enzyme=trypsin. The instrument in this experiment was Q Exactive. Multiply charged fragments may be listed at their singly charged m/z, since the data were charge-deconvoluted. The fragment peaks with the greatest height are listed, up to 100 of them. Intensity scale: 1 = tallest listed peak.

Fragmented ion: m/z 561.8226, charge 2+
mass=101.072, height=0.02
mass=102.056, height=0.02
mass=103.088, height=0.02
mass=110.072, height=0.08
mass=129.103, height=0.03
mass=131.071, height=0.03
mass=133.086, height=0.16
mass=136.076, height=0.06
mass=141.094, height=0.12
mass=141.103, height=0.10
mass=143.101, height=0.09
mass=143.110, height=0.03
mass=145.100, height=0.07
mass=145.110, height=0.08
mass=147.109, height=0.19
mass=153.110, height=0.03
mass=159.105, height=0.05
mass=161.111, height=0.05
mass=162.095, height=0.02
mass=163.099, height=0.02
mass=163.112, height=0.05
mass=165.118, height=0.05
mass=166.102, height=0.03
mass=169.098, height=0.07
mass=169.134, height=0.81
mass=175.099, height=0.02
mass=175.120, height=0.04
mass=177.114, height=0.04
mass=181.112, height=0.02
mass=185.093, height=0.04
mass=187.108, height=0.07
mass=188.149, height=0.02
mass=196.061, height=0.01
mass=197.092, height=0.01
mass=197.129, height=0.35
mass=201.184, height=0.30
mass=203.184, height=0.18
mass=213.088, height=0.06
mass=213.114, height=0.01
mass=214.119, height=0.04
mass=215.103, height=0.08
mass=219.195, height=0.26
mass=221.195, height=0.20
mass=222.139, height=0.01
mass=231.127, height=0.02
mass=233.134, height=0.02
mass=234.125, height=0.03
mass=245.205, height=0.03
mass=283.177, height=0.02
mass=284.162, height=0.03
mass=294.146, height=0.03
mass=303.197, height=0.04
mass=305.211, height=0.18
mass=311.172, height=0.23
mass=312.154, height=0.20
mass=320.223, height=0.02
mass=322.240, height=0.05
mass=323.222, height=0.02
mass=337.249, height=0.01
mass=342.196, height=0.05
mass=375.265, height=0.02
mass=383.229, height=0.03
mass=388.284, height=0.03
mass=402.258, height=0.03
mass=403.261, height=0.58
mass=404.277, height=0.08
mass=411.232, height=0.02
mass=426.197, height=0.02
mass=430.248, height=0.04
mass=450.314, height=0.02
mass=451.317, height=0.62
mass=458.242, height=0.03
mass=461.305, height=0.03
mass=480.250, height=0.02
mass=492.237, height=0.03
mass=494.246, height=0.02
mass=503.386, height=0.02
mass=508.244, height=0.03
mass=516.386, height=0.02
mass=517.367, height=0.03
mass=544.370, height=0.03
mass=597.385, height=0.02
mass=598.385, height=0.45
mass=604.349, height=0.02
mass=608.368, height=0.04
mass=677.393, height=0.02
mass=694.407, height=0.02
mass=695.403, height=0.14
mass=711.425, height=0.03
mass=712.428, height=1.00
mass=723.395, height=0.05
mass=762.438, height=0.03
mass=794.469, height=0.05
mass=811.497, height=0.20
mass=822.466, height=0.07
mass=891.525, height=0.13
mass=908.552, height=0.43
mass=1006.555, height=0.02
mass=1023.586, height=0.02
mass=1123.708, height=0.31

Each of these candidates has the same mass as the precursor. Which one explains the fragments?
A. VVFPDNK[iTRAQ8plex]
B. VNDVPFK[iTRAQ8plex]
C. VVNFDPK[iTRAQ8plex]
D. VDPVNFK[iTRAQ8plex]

The answer is D. The b and y ion matches total 2 for A, 4 for B, 2 for C and 8 for D.

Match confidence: confident, 99%
What each peak is: {"712.428": "y3", "451.317": "y1", "598.385": "y2", "908.552": "y5", "311.172": "PVN internal", "811.497": "y4", "312.154": "b3", "305.211": "cleaved tag", "695.403": "y3-NH3", "891.525": "y5-NH3", "215.103": "b2", "187.108": "a2", "794.469": "y4-NH3", "284.162": "a3", "458.242": "PVNF internal", "508.244": "b5-NH3", "294.146": "b3-H2O", "426.197": "DPVN internal", "1006.555": "y6-NH3", "1023.586": "y6", "197.092": "b2-H2O"}